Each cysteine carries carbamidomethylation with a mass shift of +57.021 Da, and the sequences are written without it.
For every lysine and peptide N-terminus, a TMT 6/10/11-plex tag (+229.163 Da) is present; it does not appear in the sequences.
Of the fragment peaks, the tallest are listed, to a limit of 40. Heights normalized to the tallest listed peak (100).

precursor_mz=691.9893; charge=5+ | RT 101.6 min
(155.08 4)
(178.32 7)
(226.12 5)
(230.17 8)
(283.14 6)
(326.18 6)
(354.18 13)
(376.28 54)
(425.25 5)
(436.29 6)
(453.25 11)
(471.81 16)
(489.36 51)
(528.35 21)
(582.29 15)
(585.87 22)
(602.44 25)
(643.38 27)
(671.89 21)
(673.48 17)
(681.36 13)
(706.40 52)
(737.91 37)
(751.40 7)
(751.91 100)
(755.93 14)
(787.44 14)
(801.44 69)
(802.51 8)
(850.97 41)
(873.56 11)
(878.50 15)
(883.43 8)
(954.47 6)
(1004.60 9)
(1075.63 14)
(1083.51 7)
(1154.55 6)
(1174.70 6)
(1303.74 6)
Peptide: AVKNAIDDGCVVPGAGAVEVAMAEALIK
Match confidence: almost certain
Other possibilities: none
Mods: only the fixed ones
Elemental formula: C143[13C]12H262N35[15N]3O45S2
Error: -1.0 ppm
Share of listed intensity explained: 74%
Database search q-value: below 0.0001
Protein: T-complex protein 1 subunit zeta (CCT6A, P40227)
Protein positions: 397-424
Species: Homo sapiens
Measured neutral mass: 3454.910 Da
Annotation:
155.08,int PG
226.12,int PGA
230.17,tag ion
283.14,int PGAG
354.18,int PGAGA
376.28,y1
436.29,b4²⁺
453.25,int PGAGAV
471.81,b5²⁺
489.36,y2
528.35,b6²⁺
585.87,b7²⁺
602.44,y3
643.38,b8²⁺
671.89,b9²⁺
673.48,y4
751.91,b10²⁺
801.44,b11²⁺
850.97,b12²⁺
873.56,y6
878.50,y16²⁺
1004.60,y7
1075.63,y8
1174.70,y9
1303.74,y10

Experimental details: The sample originates from Homo sapiens. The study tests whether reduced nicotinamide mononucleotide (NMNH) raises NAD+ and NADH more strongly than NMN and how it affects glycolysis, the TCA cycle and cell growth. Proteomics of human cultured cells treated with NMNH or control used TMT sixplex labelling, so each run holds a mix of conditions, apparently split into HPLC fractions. Experimental condition: material: cultured cells. Proteins were subjected to digestion with trypsin. Spectra were recorded on Orbitrap Fusion Lumos using HCD fragmentation.